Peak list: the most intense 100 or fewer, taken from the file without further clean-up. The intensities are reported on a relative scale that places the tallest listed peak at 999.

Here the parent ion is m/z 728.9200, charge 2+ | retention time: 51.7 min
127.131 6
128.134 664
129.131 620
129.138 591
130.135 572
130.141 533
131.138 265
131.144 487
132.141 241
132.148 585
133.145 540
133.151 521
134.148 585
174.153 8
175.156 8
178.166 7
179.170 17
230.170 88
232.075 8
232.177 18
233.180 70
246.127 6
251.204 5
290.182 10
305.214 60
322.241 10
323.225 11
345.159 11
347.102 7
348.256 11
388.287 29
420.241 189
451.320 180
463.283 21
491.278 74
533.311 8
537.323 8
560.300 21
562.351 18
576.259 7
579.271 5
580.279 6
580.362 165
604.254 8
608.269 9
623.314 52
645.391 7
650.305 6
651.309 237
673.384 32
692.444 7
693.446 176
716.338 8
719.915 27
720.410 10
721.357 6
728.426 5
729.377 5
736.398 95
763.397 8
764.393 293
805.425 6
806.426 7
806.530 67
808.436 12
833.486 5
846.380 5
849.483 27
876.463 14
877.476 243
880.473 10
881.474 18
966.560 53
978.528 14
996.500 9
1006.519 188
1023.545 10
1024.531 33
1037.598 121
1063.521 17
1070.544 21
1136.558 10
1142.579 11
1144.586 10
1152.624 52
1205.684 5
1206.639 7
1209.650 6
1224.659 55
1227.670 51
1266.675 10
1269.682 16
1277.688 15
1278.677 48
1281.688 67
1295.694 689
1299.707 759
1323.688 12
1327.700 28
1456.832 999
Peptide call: [TMTpro]-DAC[Carbamidomethyl]IIEK[TMTpro]
Est. probability: 0.99
Competing matches: none close
PTMs: a TMTpro tag on the N-terminus, carbamidomethylation on C3 and a TMTpro tag on K7
Observed mass: 1455.825 Da
Stretches of unproven order: none
What each peak is:
127.131 tag reporter
128.134 tag reporter
129.131 tag reporter
129.138 tag reporter
130.135 tag reporter
130.141 tag reporter
131.138 tag reporter
131.144 tag reporter
132.141 tag reporter
132.148 tag reporter
133.145 tag reporter
133.151 tag reporter
134.148 tag reporter
305.214 cleaved tag
345.159 internal AC[Carbamidomethyl]I
420.241 b1
451.320 y1
463.283 a2
491.278 b2
562.351 y2-H2O
580.362 y2
623.314 a3
651.309 b3
693.446 y3
719.915 p-H2O++
720.410 p-H2O++ isotope
736.398 a4
764.393 b4
806.530 y4
849.483 a5
877.476 b5
966.560 y5
978.528 a6
1006.519 b6
1037.598 y6
1456.832 p

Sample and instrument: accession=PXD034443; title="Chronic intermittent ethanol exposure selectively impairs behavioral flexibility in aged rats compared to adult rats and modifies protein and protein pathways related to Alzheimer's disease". Sample organism: Rattus norvegicus. Sample conditions: material: hippocampus; time: aged (70 weeks old at start); tmt mix: ethanol gavage and water gavage rats; fraction: 22. Proteins were subjected to digestion with trypsin. Recorded on Q Exactive HF.